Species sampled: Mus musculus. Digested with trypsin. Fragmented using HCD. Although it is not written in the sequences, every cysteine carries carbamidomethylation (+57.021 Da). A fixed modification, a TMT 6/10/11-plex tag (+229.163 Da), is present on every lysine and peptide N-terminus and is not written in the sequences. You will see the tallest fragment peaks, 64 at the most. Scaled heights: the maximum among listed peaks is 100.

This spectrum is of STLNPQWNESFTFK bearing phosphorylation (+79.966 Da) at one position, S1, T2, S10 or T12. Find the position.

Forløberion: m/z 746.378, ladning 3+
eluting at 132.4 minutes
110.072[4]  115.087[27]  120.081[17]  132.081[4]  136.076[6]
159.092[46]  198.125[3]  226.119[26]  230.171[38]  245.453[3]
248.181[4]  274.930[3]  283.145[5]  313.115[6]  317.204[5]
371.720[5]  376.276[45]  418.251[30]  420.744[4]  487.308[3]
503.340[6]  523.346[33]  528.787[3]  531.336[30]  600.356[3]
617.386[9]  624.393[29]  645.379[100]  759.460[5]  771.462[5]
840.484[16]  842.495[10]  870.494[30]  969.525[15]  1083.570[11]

S10 is the site: STLNPQWNES[+79.9663]FTFK. Ion evidence (y(3) at 624.393 and y(4) at 771.462) fits S10, not T12. The assignment to S10 agrees with b(2) at 418.251, b(3) at 531.336 and b(4) at 645.379, while the assignment to T2 does not. A modification at S10 accounts for b(2) at 418.251, b(3) at 531.336 and b(4) at 645.379, whereas one at S1 does not.

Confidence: 99%
Annotated peaks:
m/z 645.379: b(4)
m/z 159.092: immonium W
m/z 376.276: y(1)
m/z 230.171: tag ion
m/z 523.346: y(2)
m/z 418.251: b(2)
m/z 531.336: b(3)
m/z 870.494: b(6)
m/z 624.393: y(3)
m/z 226.119: int. PQ
m/z 120.081: immonium F
m/z 840.484: y(5)-H3PO4
m/z 969.525: y(6)-H3PO4
m/z 1083.570: y(7)-H3PO4
m/z 842.495: a(6)
m/z 617.386: a(4)
m/z 503.340: a(3)
m/z 771.462: y(4)
m/z 317.204: b(1)
m/z 420.744: y(5)-H3PO4²⁺
m/z 198.125: int. PQ-CO